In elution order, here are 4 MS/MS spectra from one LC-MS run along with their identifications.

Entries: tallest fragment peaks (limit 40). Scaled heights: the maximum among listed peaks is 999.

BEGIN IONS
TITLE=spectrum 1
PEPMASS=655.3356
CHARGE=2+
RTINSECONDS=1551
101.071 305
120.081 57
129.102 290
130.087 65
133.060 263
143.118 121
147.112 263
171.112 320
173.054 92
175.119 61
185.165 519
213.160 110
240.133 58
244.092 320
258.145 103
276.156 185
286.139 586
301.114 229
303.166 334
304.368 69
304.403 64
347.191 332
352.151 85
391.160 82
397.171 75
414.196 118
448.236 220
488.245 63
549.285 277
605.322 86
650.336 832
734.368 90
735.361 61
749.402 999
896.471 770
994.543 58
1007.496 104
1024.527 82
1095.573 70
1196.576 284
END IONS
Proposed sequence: LGDQFVTTTAEK (near certain, 99%)
Peak identities: y1 = 147.112; y2 = 276.156; y3 = 347.191; y4 = 448.236; y5 = 549.285; y6 = 650.336; y7 = 749.402; y8 = 896.471; y9 = 1024.527; y11 = 1196.576; b2 = 171.112; b3 = 286.139; b4 = 414.196; y1-18 = 129.102; y1-17 = 130.087; y9-17 = 1007.496; b4-17 = 397.171; a2 = 143.118; a3 = 258.145; internal-GD = 173.054; internal-DQ = 244.092; internal-GDQ = 301.114; internal-DQF = 391.160; imm. Q = 101.071; imm. F = 120.081

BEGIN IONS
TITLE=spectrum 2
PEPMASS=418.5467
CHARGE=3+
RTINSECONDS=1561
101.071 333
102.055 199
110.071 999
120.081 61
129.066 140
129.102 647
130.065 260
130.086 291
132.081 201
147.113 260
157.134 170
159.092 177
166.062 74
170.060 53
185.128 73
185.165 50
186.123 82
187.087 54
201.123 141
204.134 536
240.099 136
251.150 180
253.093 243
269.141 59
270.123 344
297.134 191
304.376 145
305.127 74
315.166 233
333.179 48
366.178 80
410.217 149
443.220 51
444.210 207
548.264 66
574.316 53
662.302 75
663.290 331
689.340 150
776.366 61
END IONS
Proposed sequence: QWIHDLQEGK (very likely, 95%)
Peak identities: y1 = 147.113; y2 = 204.134; y3 = 333.179; y5 = 574.316; y6 = 689.340; y1-18 = 129.102; y1-17 = 130.086; y2-18 = 186.123; y3-18 = 315.166; y4-18 = 443.220; y4-17 = 444.210; b2-18 = 297.134; b3-18 = 410.217; b4-17 = 548.264; b5-18 = 662.302; b5-17 = 663.290; b6-17 = 776.366; a1 = 101.071; internal-IH = 251.150; internal-HD = 253.093; internal-IHD = 366.178; imm. E = 102.055; imm. H = 110.071; imm. W = 159.092

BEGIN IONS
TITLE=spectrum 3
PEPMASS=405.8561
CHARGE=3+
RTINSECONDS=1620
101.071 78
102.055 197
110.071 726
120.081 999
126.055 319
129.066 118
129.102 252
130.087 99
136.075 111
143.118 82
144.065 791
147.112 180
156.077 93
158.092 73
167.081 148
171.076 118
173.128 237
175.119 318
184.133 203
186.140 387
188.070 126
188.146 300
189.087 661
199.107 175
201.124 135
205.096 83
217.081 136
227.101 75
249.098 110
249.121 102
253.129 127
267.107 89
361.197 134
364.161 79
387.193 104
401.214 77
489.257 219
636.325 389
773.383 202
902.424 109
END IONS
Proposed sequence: DTPEHFQWR (near certain, 99%)
Peak identities: y1 = 175.119; y2 = 361.197; y3 = 489.257; y4 = 636.325; y5 = 773.383; y5^2 = 387.193; y6 = 902.424; b2 = 217.081; y1-17 = 158.092; a2 = 189.087; internal-TP = 199.107; internal-PE = 227.101; internal-EH-18 = 249.098; internal-EH = 267.107; internal-PEH = 364.161; imm. Q = 101.071; imm. E = 102.055; imm. H = 110.071; imm. F = 120.081

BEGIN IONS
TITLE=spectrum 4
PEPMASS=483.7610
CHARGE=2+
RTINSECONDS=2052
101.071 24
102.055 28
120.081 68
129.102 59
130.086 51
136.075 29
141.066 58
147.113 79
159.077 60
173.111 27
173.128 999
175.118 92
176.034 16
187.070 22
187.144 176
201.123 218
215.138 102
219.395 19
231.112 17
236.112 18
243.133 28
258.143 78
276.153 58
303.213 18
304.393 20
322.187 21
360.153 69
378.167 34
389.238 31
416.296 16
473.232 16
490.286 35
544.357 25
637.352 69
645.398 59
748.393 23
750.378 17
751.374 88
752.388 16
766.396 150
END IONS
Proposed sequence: SLEFTLEK (very likely, 95%)
Peak identities: y1 = 147.113; y2 = 276.153; y3 = 389.238; y4 = 490.286; y5 = 637.352; y6 = 766.396; b2 = 201.123; y1-18 = 129.102; y1-17 = 130.086; y2-18 = 258.143; y6-18 = 748.393; a2 = 173.128; internal-TL-28 = 187.144; internal-TL = 215.138; internal-LE = 243.133; internal-EFT-18 = 360.153; internal-EFT = 378.167; imm. E = 102.055; imm. F = 120.081

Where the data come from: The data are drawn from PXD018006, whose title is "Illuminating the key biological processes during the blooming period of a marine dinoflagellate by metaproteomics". Sample source (organism): Prorocentrum donghaiense. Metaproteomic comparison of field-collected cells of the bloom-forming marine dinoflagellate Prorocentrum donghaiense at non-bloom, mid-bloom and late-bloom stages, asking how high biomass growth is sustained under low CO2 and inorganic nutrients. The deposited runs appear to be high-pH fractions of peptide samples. The sample: material: cells (field phytoplankton); setting: coastal sea, dinoflagellate bloom area; extract: tryptic peptides, high-pH reversed-phase fraction. Enzyme used for proteolysis: trypsin. Spectra were acquired by HCD fragmentation; the instrument was Q Exactive HF.